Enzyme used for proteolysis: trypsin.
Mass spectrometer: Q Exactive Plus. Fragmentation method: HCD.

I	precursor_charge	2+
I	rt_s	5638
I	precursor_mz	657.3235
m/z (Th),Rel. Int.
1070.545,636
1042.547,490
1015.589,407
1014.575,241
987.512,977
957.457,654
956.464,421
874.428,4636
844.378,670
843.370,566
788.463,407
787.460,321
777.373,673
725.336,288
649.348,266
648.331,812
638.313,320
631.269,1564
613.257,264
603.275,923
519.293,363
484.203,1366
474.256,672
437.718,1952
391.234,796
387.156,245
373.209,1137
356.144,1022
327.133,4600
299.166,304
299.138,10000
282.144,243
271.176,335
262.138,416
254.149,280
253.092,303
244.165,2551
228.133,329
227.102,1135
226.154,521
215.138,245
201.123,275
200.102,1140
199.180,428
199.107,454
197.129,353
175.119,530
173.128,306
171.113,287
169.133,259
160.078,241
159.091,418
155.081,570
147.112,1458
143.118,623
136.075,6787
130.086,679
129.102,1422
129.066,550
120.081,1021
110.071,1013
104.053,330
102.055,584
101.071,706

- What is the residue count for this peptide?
  Residue count: 10.

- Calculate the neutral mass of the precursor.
  Result 1312.632 Da; calc: (m/z − 1.00728) × 2.

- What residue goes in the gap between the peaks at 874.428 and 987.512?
  gap=113.084; residue=leucine or isoleucine (L/I); residue mass=113.084

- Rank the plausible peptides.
  YYLPEEQFPK
Probability: 0.99

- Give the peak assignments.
  147.11 [y1], 244.17 [y2], 391.23 [y3], 519.29 [y4], 648.33 [y5], 777.37 [y6], 874.43 [y7], 437.72 [y7^2+], 987.51 [y8], 327.13 [b2], 129.10 [y1-H2O], 130.09 [y1-NH3], 226.15 [y2-H2O], 299.14 [a2], 199.11 [internal PE-CO], 227.10 [internal PE], 356.14 [internal PEE], 484.20 [internal PEEQ], 631.27 [internal PEEQF], 101.07 [immonium Q], 102.06 [immonium E], 120.08 [immonium F], 136.08 [immonium Y]